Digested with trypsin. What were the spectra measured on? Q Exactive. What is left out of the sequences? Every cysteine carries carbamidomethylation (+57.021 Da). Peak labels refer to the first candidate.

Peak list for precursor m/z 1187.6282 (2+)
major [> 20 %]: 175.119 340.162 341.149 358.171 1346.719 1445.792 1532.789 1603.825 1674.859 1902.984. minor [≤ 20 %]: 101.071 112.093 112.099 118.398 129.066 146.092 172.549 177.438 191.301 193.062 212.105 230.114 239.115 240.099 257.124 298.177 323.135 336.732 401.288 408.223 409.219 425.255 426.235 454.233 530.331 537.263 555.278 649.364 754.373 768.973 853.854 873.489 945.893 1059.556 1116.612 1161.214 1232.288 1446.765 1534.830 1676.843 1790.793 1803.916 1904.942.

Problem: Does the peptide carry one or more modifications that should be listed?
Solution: Yes, deamidation on Q19.

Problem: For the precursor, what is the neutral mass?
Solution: Subtract 1.00728 from the m/z and multiply the result by 2: 2373.242 Da.

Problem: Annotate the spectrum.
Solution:
ion	m/z
a1	101.071
y1	175.119
internal QT	230.114
b2-H2O	239.115
b2-NH3	240.099
b2	257.124
b3-H2O	340.162
b3-NH3	341.149
b3	358.171
y3	401.288
b4-NH3	454.233
y4	530.331
b5-NH3	555.278
b7-NH3	754.373
y7	873.489
y20++	1059.556
y10	1116.612
y12	1346.719
y13	1445.792
y14	1532.789
y15	1603.825
y16	1674.859

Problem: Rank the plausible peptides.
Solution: QQTLTQAASVTETAATIEQ(deam)IIR
Assignment confidence: 98%

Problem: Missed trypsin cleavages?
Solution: Missed sites: 0.

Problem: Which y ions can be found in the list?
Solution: y1, y3, y4, y7, y10, y12, y13, y14, y15, y16 and y20.

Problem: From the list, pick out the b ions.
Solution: b2 and b3.

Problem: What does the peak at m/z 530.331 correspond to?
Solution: It is y4 at m/z 530.331: the last 4 residues (QIIR), charge 1+.